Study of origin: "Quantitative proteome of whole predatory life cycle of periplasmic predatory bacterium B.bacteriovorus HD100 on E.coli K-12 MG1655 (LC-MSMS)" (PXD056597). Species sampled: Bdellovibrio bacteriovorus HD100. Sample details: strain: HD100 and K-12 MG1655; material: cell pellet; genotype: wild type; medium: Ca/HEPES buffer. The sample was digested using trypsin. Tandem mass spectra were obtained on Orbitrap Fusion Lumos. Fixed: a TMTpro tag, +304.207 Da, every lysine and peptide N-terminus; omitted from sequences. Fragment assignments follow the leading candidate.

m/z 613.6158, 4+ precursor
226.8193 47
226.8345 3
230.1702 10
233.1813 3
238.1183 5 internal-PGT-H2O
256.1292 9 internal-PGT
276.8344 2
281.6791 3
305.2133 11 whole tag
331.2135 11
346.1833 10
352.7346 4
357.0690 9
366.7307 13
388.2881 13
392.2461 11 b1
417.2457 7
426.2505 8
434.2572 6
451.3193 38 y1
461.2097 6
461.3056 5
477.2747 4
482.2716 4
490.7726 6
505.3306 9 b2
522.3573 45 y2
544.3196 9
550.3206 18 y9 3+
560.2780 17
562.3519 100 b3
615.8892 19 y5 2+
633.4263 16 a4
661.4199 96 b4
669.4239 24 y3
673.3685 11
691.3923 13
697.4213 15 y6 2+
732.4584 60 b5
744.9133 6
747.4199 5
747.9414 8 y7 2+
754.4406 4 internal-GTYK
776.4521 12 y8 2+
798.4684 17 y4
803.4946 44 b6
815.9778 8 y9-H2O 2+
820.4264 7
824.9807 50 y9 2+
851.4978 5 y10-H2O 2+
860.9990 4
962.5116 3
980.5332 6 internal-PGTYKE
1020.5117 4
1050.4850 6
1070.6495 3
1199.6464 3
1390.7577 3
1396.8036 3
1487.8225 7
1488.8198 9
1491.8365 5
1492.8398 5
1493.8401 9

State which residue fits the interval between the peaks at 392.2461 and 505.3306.
Gap of 113.0845 observed, consistent with residue mass 113.0841 for leucine or isoleucine (L/I).

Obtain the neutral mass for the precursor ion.
From (m/z − 1.00728) × 4 we get 2450.434 Da.

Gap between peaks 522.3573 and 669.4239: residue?
A gap of 147.0666 fits phenylalanine (F), residue mass 147.0684.

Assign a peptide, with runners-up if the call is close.
- SLGVAAPGTYKEFAK, 99%

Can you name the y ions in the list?
y1, y2, y3, y4, y5, y6, y7, y8 and y9.

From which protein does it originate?
Probable DNA-binding stress protein (Bd1236, Q6MNL2), residues 84 to 98.

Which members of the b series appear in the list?
b1, b2, b3, b4, b5 and b6.

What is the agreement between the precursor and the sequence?
Referenced to the computed m/z of 613.6161, the error is -0.6 ppm.